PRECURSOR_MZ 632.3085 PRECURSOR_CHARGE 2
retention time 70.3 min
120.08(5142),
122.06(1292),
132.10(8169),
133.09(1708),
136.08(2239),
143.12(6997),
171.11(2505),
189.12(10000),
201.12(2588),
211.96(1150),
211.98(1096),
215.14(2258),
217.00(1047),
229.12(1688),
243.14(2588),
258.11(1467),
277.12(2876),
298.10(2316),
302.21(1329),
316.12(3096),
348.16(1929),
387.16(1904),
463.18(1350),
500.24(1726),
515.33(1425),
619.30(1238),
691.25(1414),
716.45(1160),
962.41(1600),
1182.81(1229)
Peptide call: LEEGAFEADLGL
Match confidence: fairly confident, 90%
Formula: C56H86N12O21
Matched intensity: 67%
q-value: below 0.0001
Organism: Mycobacterium tuberculosis
Explained peaks:
120.08 → immonium F
132.10 → y_1
171.11 → y_2-H2O
189.12 → y_2
201.12 → int DL-CO
215.14 → a_2
229.12 → int DL
243.14 → b_2
258.11 → int EGA
277.12 → int FE
298.10 → int EEG-H2O
302.21 → y_3
316.12 → int EEG
348.16 → int AFE
500.24 → b_5
962.41 → b_9

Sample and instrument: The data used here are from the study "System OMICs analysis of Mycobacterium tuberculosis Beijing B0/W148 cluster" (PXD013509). The sample was taken from Mycobacterium tuberculosis. Sample details: material: cells; medium: Middlebrook 7H9 with OADC; extract: whole-cell lysate, in-gel trypsin digest. Proteolysis: trypsin. Recorded on Q Exactive.